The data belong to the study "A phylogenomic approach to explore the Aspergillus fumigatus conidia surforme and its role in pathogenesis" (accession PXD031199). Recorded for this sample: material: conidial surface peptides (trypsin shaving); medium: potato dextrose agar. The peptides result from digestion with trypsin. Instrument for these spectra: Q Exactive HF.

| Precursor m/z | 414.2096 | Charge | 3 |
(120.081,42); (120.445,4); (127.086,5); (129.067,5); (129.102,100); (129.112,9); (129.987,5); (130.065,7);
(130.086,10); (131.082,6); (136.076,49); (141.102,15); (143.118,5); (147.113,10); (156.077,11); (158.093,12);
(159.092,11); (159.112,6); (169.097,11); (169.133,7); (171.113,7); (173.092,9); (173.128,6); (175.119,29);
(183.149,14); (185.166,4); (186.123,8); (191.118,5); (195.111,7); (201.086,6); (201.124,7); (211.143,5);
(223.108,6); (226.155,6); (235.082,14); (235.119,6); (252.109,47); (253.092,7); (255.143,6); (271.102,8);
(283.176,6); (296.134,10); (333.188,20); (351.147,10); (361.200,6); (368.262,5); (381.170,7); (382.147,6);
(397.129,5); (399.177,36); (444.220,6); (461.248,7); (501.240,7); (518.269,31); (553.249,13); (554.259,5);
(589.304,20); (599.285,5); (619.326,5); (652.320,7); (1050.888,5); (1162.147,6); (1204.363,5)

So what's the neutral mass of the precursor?
Applying (m/z − 1.00728) × 3 yields 1239.607 Da.

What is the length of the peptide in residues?
Number of residues: 12.

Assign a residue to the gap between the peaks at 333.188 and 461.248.
The difference is 128.060, which corresponds to glutamine (Q), residue mass 128.059.

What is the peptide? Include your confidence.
{"NHFPGVAGQGTR": "99%"}

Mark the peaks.
175.12	y1 +R
333.19	y3 +GT
461.25	y4 +Q
518.27	y5 +G
589.30	y6 +A
252.11	b2 +NH
399.18	b3 +F
553.25	b5 +PG
652.32	b6 +V
158.09	y1-NH3
444.22	y4-NH3
501.24	y5-NH3
235.08	b2-NH3
381.17	b3-H2O
382.15	b3-NH3
120.08	immonium F
129.11	immonium R

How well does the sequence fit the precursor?
The mass error is -3.1 ppm, as the calculated m/z is 414.2109.

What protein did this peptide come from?
Transglycosylase SLT domain-containing protein (Aud_004937, A0A8E0UWL1, Aspergillus udagawae), residues 105 to 116 (not unique: other genes encoding it, 6).